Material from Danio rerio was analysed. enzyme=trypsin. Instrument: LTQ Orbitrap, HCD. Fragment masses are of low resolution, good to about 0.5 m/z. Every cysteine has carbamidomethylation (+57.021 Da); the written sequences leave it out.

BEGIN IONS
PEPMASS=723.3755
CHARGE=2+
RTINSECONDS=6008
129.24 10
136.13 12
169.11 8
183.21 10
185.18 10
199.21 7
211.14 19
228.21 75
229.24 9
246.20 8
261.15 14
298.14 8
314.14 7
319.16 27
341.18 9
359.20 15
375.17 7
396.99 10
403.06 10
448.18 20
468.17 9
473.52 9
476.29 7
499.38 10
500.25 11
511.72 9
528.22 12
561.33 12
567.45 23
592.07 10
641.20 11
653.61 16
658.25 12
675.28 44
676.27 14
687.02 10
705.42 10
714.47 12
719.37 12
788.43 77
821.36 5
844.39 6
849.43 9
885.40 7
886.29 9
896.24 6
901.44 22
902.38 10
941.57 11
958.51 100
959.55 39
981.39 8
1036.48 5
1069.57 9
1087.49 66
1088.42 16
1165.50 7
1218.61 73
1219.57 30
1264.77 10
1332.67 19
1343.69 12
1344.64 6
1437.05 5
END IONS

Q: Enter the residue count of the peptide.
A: It contains 13 residues.

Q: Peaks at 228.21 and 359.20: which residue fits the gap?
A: Gap of 130.99 observed, consistent with residue mass 131.04 for methionine (M).

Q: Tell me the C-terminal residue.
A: Arginine, written R.

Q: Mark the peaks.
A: 319.16: y3, 448.18: y4, 561.33: y5, 675.28: y6, 788.43: y7, 901.44: y8, 958.51: y9, 1087.49: y10, 1218.61: y11, 1332.67: y12, 228.21: b2, 359.20: b3, 658.25: b6, 885.40: b8, 941.57: y9-NH3, 1069.57: y10-H2O, 211.14: b2-NH3, 341.18: b3-H2O, 528.22: b5-NH3, 641.20: b6-NH3, 714.47: p-H2O 2+, 676.27: y6 isotope, 902.38: y8 isotope, 959.55: y9 isotope, 1088.42: y10 isotope, 1219.57: y11 isotope

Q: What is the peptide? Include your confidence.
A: {"INMEGLLNLESGR": "99%"}